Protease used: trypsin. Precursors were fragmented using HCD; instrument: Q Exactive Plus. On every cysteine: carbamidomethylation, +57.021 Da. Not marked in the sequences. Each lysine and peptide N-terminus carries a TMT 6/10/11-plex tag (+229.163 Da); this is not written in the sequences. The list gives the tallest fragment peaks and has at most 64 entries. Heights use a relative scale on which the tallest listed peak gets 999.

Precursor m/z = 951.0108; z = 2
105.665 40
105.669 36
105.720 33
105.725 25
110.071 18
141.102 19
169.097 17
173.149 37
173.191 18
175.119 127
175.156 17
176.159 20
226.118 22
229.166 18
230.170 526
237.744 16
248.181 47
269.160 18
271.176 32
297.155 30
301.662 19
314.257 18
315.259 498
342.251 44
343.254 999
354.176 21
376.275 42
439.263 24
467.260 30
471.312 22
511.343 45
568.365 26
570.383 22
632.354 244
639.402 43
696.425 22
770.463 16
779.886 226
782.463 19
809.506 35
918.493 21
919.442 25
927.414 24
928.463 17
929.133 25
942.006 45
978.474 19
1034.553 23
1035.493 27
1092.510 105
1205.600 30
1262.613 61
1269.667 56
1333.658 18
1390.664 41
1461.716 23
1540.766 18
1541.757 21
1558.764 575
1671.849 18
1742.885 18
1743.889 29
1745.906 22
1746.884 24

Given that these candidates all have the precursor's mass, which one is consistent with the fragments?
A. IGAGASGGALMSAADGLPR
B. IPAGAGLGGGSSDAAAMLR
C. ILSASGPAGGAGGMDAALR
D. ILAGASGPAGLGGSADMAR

IPAGAGLGGGSSDAAAMLR, candidate B.

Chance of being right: 99%
What each peak is: 343.254 b1+ | 1558.764 y18+ | 230.170 cleaved tag | 315.259 a1+ | 632.354 y6+ | 779.886 y18++ | 175.119 y1+ | 1092.510 y12+ | 1262.613 y14+ | 1269.667 b13+ | 511.343 b3+ | 942.006 prec-H2O++ | 639.402 b5+ | 1390.664 y16+ | 809.506 b7+ | 271.176 y2-NH3+ | 1205.600 y13+ | 467.260 int PAGAGL | 297.155 int PAGA | 1035.493 y11+ | 568.365 b4+ | 1461.716 y17+ | 226.118 int PAG | 696.425 b6+ | 354.176 int PAGAG | 1541.757 y18-NH3+ | 978.474 y10+ | 141.102 int PA-CO | 1540.766 y18-H2O+ | 1333.658 y15+ | 169.097 int PA